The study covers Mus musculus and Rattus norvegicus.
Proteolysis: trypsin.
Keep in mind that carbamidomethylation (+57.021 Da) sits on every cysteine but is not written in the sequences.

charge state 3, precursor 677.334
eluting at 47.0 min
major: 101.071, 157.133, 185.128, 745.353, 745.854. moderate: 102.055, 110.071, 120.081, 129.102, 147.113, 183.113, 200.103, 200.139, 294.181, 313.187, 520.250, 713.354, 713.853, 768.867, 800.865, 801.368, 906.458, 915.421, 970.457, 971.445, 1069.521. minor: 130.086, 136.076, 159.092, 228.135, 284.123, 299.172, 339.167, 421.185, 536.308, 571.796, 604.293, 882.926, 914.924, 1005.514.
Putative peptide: LAQVEPGEHVTGM(+15.99)ELEFK - 0.90
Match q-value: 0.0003 | Order taken from the database: L1-A2, V4-E5, P6-H9, T11-E14, L15-E16
Peak labels: 101.071 immonium Q; 102.055 immonium E; 110.071 immonium H; 120.081 immonium F; 129.102 y(1)-H2O; 130.086 y(1)-NH3; 147.113 y(1); 157.133 a(2); 185.128 b(2); 200.103 AQ internal; 200.139 QV-CO internal; 228.135 QV internal; 284.123 EPG internal; 294.181 y(2); 299.172 AQV internal; 313.187 b(3); 421.185 PGEH internal; 520.250 PGEHV internal; 536.308 y(4); 713.354 y(13)-CH4SO++; 713.853 y(13)-CH4SO++ M+1; 745.353 y(13)++; 745.854 y(13)++ M+1; 800.865 y(14)-H2O++; 801.368 y(14)-NH3++; 906.458 y(8)-CH4SO; 914.924 y(16)-NH3++; 915.421 y(16)-NH3++ M+1; 970.457 y(8); 1069.521 y(9)